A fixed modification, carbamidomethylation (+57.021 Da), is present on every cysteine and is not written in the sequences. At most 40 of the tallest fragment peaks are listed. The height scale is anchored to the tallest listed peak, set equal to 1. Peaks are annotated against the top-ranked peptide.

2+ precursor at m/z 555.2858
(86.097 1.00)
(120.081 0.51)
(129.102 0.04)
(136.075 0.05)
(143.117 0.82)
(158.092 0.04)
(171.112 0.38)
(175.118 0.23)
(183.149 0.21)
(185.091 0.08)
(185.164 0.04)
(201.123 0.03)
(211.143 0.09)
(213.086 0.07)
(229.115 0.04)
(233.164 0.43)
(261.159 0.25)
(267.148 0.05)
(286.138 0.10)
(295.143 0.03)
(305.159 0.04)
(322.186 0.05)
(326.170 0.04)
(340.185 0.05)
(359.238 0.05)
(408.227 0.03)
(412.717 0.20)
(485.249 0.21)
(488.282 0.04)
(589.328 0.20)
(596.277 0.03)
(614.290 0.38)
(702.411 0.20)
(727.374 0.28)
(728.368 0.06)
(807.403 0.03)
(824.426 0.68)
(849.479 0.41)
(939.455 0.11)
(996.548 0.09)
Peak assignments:
mz,ion
175.118,y1 +R
322.186,y2 +F
485.249,y3 +Y
614.290,y4 +E
727.374,y5 +L
824.426,y6 +P
412.717,y6²⁺
939.455,y7 +D
171.112,b2 +GL
286.138,b3 +D
158.092,y1-NH3
305.159,y2-NH3
596.277,y4-H2O
807.403,y6-NH3
143.117,a2
183.149,PL-CO internal
185.091,DP-CO internal
201.123,LD-CO internal
211.143,PL internal
213.086,DP internal
229.115,LD internal
326.170,LDP internal
340.185,PLE internal
86.097,immonium L/I
120.081,immonium F
136.075,immonium Y
Possible identities:
- GLDPLEYFR	99%
Modifications: none
Formula: C52H76N12O15
Precursor error: +1.6 ppm
Bonds covered: 7 of 8
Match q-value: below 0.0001
Species: Phaeodactylum tricornutum
Order taken from the database: G1-L2
Looks chimeric with: IFFLTEIAR/2 at m/z 555.32, with b2 261.159, y3 359.238, b3 408.227, y4 488.282, y5 589.328, y6 702.411, y7 849.479, y8 996.548

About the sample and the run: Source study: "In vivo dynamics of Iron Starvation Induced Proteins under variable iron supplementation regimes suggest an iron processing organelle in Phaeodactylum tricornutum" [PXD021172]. Organism of origin: Phaeodactylum tricornutum. Experimental condition: material: cells. The peptides come from proteins digested with trypsin. The measurements were made on Q Exactive Plus.